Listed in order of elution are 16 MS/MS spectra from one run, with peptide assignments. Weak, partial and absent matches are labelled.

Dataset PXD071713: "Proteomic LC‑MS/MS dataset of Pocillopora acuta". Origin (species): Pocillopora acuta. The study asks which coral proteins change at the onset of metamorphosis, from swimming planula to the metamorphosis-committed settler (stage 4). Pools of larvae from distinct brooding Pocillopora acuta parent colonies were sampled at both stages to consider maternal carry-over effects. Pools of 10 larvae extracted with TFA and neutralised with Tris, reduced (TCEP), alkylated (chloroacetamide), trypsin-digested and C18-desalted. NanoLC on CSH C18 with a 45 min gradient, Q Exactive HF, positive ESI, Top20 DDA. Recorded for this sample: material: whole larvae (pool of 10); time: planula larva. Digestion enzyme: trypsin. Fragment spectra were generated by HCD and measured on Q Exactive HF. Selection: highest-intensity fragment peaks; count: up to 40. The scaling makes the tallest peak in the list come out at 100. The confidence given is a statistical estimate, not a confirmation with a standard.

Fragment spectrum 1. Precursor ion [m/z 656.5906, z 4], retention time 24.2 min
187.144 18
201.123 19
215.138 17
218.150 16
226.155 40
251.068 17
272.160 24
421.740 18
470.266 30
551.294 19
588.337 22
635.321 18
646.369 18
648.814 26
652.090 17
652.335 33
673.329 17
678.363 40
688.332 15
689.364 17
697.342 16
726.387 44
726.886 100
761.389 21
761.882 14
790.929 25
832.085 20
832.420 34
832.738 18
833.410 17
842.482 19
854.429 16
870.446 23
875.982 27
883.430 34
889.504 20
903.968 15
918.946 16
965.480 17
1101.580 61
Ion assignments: 201.12 = y2-17, 218.15 = y2, 551.29 = y10^2+, 588.34 = y5, 648.81 = b11^2+, 652.09 = parent-17^4+, 652.34 = parent-17^4+ isotope, 688.33 = b6, 697.34 = b12^2+, 761.39 = b13^2+, 832.09 = y22^3+, 832.42 = y22^3+ isotope, 854.43 = y15^2+, 889.50 = y8, 903.97 = y16^2+, 1101.58 = y10
Proposed peptide: KGPEEFKVDEHPKPDSTIEQLAK as its M+1 isotope - highly likely
Modifications: none; Monoisotopic mass: 2621.3337 Da; Share of listed intensity explained: 37%; Backbone bonds with an ion: 10 of 22

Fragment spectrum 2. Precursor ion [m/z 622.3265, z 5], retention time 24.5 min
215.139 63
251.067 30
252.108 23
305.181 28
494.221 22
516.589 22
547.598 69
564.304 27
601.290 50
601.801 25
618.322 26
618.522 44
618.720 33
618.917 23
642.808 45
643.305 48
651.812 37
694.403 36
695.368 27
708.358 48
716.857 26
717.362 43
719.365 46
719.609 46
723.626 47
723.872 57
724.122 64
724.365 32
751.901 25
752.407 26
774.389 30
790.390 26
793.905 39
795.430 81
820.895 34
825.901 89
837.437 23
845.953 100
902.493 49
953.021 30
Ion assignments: 215.14 = b2, 252.11 = NH internal, 305.18 = y3, 564.30 = y15^3+, 601.29 = b10^2+, 618.32 = parent-18^5+, 618.52 = parent-17^5+, 618.72 = parent-17^5+ isotope, 618.92 = parent-17^5+ 2nd isotope, 642.81 = b11-18^2+, 643.31 = b11-17^2+, 651.81 = b11^2+, 694.40 = y12^2+, 795.43 = y14^2+, 837.44 = y15-17^2+, 845.95 = y15^2+, 902.49 = y16^2+, 953.02 = y17^2+
Proposed peptide: TINHLEHNNQTLTSDKNRLTVELESAK as its M+2 isotope - highly likely
Modifications: none; Monoisotopic mass: 3104.5851 Da; Share of listed intensity explained: 47%; Backbone bonds with an ion: 7 of 26

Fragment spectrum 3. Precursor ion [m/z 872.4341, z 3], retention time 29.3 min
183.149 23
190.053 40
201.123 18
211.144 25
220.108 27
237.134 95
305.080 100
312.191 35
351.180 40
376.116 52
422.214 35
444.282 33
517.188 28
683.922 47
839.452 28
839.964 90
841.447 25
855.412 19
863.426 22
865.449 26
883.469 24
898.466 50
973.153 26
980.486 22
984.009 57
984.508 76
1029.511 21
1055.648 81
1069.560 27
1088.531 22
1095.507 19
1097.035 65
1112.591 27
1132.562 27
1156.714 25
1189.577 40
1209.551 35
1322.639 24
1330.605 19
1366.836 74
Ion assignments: 237.13 = b2, 351.18 = b3, 422.21 = b4, 865.45 = y7, 980.49 = y8, 1088.53 = y19-17^2+, 1095.51 = y9, 1097.04 = y19^2+, 1132.56 = y20^2+, 1189.58 = y21^2+, 1209.55 = y10, 1322.64 = y11
Proposed peptide: VHNAPIMSLNSQLNDDAQRYAEK as its M+1 isotope - highly likely
Modifications: none; Monoisotopic mass: 2613.2605 Da; Share of listed intensity explained: 29%; Backbone bonds with an ion: 8 of 22

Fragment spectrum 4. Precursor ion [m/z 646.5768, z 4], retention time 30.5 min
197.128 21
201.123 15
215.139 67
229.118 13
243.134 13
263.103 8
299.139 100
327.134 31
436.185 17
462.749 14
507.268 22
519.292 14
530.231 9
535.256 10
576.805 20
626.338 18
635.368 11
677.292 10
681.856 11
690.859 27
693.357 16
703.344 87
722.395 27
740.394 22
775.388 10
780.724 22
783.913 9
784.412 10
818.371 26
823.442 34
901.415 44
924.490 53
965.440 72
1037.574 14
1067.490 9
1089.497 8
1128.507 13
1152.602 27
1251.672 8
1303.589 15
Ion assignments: 201.12 = VE-28 internal, 215.14 = a2, 229.12 = VE internal, 243.13 = b2, 263.10 = FD internal, 462.75 = y8^2+, 507.27 = y4, 519.29 = y9^2+, 576.81 = y10^2+, 626.34 = y11^2+, 635.37 = y5, 681.86 = y12-18^2+, 690.86 = y12^2+, 693.36 = y19^3+, 722.40 = y6, 740.39 = y13^2+, 780.72 = y21^3+, 783.91 = y14^2+, 784.41 = y14^2+ isotope, 823.44 = y7, 901.42 = b8-18, 924.49 = y8, 1037.57 = y9, 1152.60 = y10, 1251.67 = y11
Proposed peptide: EIFDSRGNPSVEVDITTSKGQFR as its M+1 isotope - almost certain
Modifications: none; Monoisotopic mass: 2581.2772 Da; Share of listed intensity explained: 55%; Backbone bonds with an ion: 13 of 22

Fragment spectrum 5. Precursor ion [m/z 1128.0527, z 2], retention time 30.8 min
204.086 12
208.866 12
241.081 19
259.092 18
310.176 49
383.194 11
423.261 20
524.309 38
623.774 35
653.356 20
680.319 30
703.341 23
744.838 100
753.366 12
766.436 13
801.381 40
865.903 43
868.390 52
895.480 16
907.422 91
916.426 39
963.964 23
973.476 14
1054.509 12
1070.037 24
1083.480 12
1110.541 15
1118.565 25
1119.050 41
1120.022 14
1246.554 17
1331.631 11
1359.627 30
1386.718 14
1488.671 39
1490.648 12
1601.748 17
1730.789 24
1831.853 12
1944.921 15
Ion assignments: 310.18 = y2, 423.26 = y3, 524.31 = y4, 623.77 = b11^2+, 653.36 = y5, 680.32 = b12^2+, 744.84 = b13^2+, 753.37 = b7, 766.44 = y6, 801.38 = b14^2+, 865.90 = b15^2+, 868.39 = b8, 895.48 = y7, 907.42 = b16-18^2+, 916.43 = b16^2+, 963.96 = b17-18^2+, 1054.51 = b18^2+, 1070.04 = y18^2+, 1083.48 = b10, 1119.05 = parent-17^2+, 1246.55 = b11, 1331.63 = a12, 1359.63 = b12, 1386.72 = y11, 1488.67 = b13, 1601.75 = b14, 1730.79 = b15, 1831.85 = b16, 1944.92 = b17
Proposed peptide: DRVGSTHDSQYIEIETLYK as its M+1 isotope - almost certain
Modifications: none; Monoisotopic mass: 2253.0913 Da; Share of listed intensity explained: 83%; Backbone bonds with an ion: 12 of 18

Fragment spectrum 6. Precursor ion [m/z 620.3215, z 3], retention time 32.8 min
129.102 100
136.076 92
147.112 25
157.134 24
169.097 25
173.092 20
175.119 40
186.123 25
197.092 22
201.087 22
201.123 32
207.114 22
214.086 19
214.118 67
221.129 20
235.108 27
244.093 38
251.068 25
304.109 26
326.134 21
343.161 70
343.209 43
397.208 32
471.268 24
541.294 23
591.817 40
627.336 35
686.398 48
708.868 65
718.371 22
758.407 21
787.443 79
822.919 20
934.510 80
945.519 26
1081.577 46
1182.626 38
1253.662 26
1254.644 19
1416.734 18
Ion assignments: 136.08 = imm(Y), 169.10 = PA internal, 173.09 = AT internal, 175.12 = y1, 186.12 = a2, 197.09 = b2-17, 207.11 = YA-28 internal, 214.12 = b2, 235.11 = YA internal, 244.09 = NE internal, 326.13 = b3-17, 343.16 = b3, 343.21 = y3, 471.27 = y4, 541.29 = y9^2+, 591.82 = y10^2+, 627.34 = y11^2+, 686.40 = y6, 708.87 = y12^2+, 758.41 = y13^2+, 787.44 = y7, 822.92 = y14^2+, 934.51 = y8, 1081.58 = y9, 1182.63 = y10, 1253.66 = y11, 1416.73 = y12
Proposed peptide: VNEVYATFFTSKQPAR as its M+1 isotope - almost certain
Modifications: none; Monoisotopic mass: 1856.9421 Da; Share of listed intensity explained: 73%; Backbone bonds with an ion: 12 of 15

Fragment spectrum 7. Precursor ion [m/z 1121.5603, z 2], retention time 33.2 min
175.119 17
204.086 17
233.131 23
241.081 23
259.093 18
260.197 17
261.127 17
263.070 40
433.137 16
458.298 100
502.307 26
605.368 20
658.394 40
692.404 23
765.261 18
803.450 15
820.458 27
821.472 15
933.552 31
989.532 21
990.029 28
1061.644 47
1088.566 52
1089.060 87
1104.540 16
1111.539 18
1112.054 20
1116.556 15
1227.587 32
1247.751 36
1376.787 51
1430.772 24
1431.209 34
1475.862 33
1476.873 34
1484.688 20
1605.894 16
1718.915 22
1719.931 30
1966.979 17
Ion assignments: 260.20 = y2, 263.07 = b2, 433.14 = b4-18, 458.30 = y4, 605.37 = y5, 692.40 = y6, 765.26 = b7, 820.46 = y7, 933.55 = y8, 989.53 = y18^2+, 990.03 = y18^2+ isotope, 1061.64 = y9, 1088.57 = parent-64^2+, 1089.06 = parent-64^2+ isotope, 1111.54 = parent-18^2+, 1112.05 = parent-17^2+, 1247.75 = y11, 1376.79 = y12, 1475.86 = y13, 1476.87 = y13 isotope, 1718.92 = y15, 1719.93 = y15 isotope
Proposed peptide: M[Oxidation]DSTANEVESVKIQSFPTLK as its M+2 isotope - almost certain
Modifications: oxidation on M1; Monoisotopic mass: 2239.1042 Da; Share of listed intensity explained: 67%; Backbone bonds with an ion: 12 of 19

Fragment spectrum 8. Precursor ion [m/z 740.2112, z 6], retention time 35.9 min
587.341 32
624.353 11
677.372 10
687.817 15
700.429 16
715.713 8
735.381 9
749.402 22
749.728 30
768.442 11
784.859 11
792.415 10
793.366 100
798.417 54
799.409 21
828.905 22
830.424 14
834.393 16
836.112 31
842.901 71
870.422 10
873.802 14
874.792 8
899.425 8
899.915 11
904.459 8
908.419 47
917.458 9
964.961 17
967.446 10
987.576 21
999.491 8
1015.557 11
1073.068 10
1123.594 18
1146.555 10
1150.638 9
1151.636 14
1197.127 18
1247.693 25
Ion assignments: 587.34 = y5, 624.35 = y11^2+, 677.37 = y19^3+, 687.82 = b12^2+, 700.43 = y6, 715.71 = y20^3+, 749.40 = y21^3+, 784.86 = b14-17^2+, 793.37 = b14^2+, 798.42 = y22^3+, 834.39 = b15-17^2+, 836.11 = y23^3+, 842.90 = b15^2+, 873.80 = y24^3+, 899.43 = b16-18^2+, 899.92 = b16-17^2+, 908.42 = b16^2+, 964.96 = b17^2+, 987.58 = y9, 1015.56 = y19^2+, 1073.07 = y20^2+, 1123.59 = y21^2+, 1150.64 = y10, 1151.64 = y10 isotope, 1197.13 = y22^2+, 1247.69 = y11
Proposed peptide: VFDEKNGDRPESPNVMIIFTDGGTHKSSKPYSTVLPTLEK as its M+2 isotope - highly likely
Modifications: none; Monoisotopic mass: 4433.2213 Da; Share of listed intensity explained: 78%; Backbone bonds with an ion: 14 of 39

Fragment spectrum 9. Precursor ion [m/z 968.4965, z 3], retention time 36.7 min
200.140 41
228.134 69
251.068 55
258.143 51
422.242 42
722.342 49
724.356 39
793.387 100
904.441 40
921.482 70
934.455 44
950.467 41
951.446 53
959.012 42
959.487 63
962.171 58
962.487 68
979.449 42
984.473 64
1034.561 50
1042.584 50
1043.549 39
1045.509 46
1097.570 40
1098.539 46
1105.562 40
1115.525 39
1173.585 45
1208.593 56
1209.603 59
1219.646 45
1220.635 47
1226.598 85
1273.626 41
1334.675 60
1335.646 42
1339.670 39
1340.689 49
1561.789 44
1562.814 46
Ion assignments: 200.14 = KA internal, 228.13 = NL internal, 258.14 = y2-17, 422.24 = y3, 722.34 = y6, 724.36 = b7-17, 793.39 = y7, 904.44 = y8-17, 921.48 = y8, 934.46 = b17^2+, 959.49 = y17^2+, 984.47 = b9, 1034.56 = y9, 1097.57 = b10, 1173.59 = y21^2+, 1208.59 = b11-18, 1209.60 = b11-18 isotope, 1219.65 = y11, 1226.60 = b11, 1273.63 = y23^2+, 1334.68 = y12, 1339.67 = b12
Proposed peptide: KNLEAANNELEIN[Deamidated]LDNALKANGEFQK as its M+2 isotope - about even / KNLEAANNELEINLDNALKANGEFQK as its M+3 isotope - less likely / KNLEAANNELEINLDN[Deamidated]ALKANGEFQK as its M+2 isotope - less likely

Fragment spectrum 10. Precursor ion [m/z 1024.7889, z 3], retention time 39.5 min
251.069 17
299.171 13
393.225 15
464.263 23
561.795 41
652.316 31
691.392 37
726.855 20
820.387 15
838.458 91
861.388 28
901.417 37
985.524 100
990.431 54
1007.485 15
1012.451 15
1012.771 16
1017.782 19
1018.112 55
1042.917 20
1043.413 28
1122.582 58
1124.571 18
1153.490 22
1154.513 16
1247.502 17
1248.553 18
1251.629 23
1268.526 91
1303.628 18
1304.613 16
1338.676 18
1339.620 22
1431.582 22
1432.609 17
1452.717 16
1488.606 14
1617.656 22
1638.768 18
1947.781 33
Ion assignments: 299.17 = NLA internal, 393.23 = y3, 464.26 = y4, 561.80 = y9^2+, 691.39 = y6, 726.86 = y12^2+, 838.46 = y7, 861.39 = b8, 901.42 = y15^2+, 985.52 = y8, 990.43 = b9, 1017.78 = parent-18^3+, 1018.11 = parent-17^3+, 1042.92 = b18^2+, 1043.41 = b18^2+ isotope, 1122.58 = y9, 1153.49 = b10, 1251.63 = y10, 1268.53 = b11, 1338.68 = y11, 1431.58 = b12, 1452.72 = y12, 1488.61 = b13, 1617.66 = b14, 1638.77 = y14, 1947.78 = b17
Proposed peptide: ACSRDNTLEYDYGENSEHFFNLAAFR as its M+3 isotope - highly likely

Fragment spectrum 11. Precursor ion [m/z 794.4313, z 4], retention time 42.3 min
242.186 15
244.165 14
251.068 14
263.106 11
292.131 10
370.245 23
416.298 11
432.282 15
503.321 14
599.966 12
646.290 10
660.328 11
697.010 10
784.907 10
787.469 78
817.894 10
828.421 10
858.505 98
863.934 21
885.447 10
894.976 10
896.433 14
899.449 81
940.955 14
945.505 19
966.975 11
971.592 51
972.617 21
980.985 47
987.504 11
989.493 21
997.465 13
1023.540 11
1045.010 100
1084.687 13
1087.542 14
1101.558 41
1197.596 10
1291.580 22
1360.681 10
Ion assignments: 242.19 = b2, 292.13 = YQ internal, 370.25 = b3, 432.28 = y4, 503.32 = y5, 599.97 = b16^3+, 697.01 = b18^3+, 784.91 = b13^2+, 787.47 = y8, 828.42 = b14^2+, 858.51 = y9, 863.93 = b15^2+, 899.45 = b16^2+, 971.59 = y10, 980.99 = b17^2+, 1045.01 = b18^2+, 1084.69 = y11, 1101.56 = b19^2+, 1360.68 = b11
Proposed peptide: LKQPWKSEFTDHASAAYQILAGNLATAIK as its M+2 isotope - almost certain
Modifications: none; Monoisotopic mass: 3171.6717 Da; Share of listed intensity explained: 70%; Backbone bonds with an ion: 14 of 28

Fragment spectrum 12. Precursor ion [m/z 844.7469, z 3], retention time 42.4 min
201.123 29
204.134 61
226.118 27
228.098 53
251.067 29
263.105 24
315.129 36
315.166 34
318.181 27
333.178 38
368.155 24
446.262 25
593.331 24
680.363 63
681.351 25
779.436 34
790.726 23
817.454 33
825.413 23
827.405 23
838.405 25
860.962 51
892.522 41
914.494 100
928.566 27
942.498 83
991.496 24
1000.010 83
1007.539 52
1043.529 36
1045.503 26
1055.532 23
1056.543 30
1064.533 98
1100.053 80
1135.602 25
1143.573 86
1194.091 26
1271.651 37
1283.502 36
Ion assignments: 204.13 = y2, 228.10 = b3-18, 315.13 = b4-18, 315.17 = y3-18, 333.18 = y3, 446.26 = y4, 593.33 = y5, 680.36 = y6, 779.44 = y7, 817.45 = y15^2+, 825.41 = y23^3+, 838.41 = parent-18^3+, 860.96 = y16^2+, 892.52 = y8, 942.50 = y17^2+, 991.50 = y18-17^2+, 1000.01 = y18^2+, 1007.54 = y9, 1055.53 = y19-18^2+, 1064.53 = y19^2+, 1100.05 = b21^2+, 1143.57 = y21^2+, 1194.09 = y22^2+, 1283.50 = b13
Proposed peptide: GSTSAEDYSGGRDIKDLVSFIEGK as its M+1 isotope - almost certain
Modifications: none; Monoisotopic mass: 2530.2187 Da; Share of listed intensity explained: 69%; Backbone bonds with an ion: 17 of 23

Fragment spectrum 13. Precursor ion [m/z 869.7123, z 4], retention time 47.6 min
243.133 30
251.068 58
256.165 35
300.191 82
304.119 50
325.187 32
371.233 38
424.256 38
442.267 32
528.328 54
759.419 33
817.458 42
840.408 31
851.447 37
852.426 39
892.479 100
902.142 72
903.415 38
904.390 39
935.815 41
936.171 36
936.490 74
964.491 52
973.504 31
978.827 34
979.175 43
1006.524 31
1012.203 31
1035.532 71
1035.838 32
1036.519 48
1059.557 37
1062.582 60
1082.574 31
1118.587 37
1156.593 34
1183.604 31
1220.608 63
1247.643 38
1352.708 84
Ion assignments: 243.13 = IE internal, 256.17 = LAA internal, 300.19 = b3, 371.23 = b4, 424.26 = b5-18, 442.27 = b5, 528.33 = y5, 817.46 = y8, 902.14 = y25^3+, 935.82 = y26^3+, 964.49 = y9, 978.83 = y27^3+, 1035.53 = y10, 1062.58 = b20-18^2+, 1118.59 = y21^2+, 1220.61 = y12, 1247.64 = y23^2+, 1352.71 = y25^2+
Proposed peptide: SVLAAVETPIEEGLKIEAYQLGQAM[Oxidation]STTPGAKR as its M+1 isotope - highly likely
Modifications: oxidation on M25; Monoisotopic mass: 3473.8076 Da; Share of listed intensity explained: 50%; Backbone bonds with an ion: 13 of 32

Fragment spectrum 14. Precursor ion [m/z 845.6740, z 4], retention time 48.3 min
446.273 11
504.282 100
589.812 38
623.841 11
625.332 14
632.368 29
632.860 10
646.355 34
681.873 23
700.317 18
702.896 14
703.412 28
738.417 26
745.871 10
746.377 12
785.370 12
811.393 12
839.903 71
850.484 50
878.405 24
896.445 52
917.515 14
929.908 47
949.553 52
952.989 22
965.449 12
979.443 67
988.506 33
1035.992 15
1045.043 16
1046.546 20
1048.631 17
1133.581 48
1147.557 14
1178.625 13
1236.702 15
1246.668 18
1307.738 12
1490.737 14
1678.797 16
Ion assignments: 446.27 = VFAK internal, 504.28 = y4, 700.32 = b11^2+, 703.41 = y6, 785.37 = b13^2+, 850.48 = y7, 878.41 = b15^2+, 929.91 = b16^2+, 949.55 = y8, 979.44 = b17^2+, 1035.99 = b18^2+, 1236.70 = y11, 1307.74 = y12
Proposed peptide: AENFRKFEFDDVAADCVLASTVVFAKPPYK as its M+2 isotope - highly likely

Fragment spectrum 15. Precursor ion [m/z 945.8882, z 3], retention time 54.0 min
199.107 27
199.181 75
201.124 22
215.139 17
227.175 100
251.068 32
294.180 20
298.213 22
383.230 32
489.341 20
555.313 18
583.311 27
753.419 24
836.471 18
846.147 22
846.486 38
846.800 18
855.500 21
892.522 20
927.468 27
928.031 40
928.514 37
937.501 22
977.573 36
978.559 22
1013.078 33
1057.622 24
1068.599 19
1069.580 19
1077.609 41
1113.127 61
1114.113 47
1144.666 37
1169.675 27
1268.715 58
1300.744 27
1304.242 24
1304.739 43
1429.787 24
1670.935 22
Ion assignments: 199.11 = PT internal, 199.18 = a2, 215.14 = TL internal, 227.18 = b2, 298.21 = b3, 383.23 = LAPT internal, 489.34 = y4, 583.31 = PTLAEA internal, 846.15 = y24^3+, 846.49 = y24^3+ isotope, 892.52 = y16^2+, 928.03 = y17^2+, 977.57 = y18^2+, 1013.08 = y19^2+, 1057.62 = y9, 1068.60 = y20-18^2+, 1077.61 = y20^2+, 1113.13 = y21^2+, 1144.67 = y10, 1169.68 = y22^2+, 1268.72 = y24^2+, 1300.74 = y12, 1304.24 = y25^2+, 1304.74 = y25^2+ isotope, 1429.79 = y13, 1670.94 = y15
Proposed peptide: ILAPTLAEAVALLQEGVSPKDLDKLTK as its M+2 isotope - almost certain
Modifications: none; Monoisotopic mass: 2832.6212 Da; Share of listed intensity explained: 73%; Backbone bonds with an ion: 15 of 26

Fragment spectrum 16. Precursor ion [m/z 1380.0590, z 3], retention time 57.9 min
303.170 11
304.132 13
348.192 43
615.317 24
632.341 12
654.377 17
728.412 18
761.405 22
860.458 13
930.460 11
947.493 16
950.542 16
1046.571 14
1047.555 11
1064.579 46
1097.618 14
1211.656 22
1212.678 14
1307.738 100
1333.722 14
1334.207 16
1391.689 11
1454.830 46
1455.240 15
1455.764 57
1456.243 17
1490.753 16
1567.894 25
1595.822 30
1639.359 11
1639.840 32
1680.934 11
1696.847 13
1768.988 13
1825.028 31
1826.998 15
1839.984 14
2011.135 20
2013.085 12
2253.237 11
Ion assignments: 348.19 = b3, 615.32 = b6-17, 632.34 = b6, 654.38 = y11^2+, 860.46 = b8, 930.46 = b9-17, 947.49 = b9, 950.54 = y8, 1097.62 = y9, 1307.74 = y11, 1333.72 = y25^2+, 1454.83 = y12, 1455.24 = y28^2+, 1490.75 = y29^2+, 1567.89 = y13, 1595.82 = y31^2+, 1639.36 = y32^2+, 1696.85 = y33^2+, 1825.03 = y16, 2011.14 = y18
Proposed peptide: IAYLNGLDSPIAGADGQNDAGLSVGSLLFPLFSKYQTVPK as its M+1 isotope - highly likely
Modifications: none; Monoisotopic mass: 4136.1470 Da; Share of listed intensity explained: 56%; Backbone bonds with an ion: 15 of 39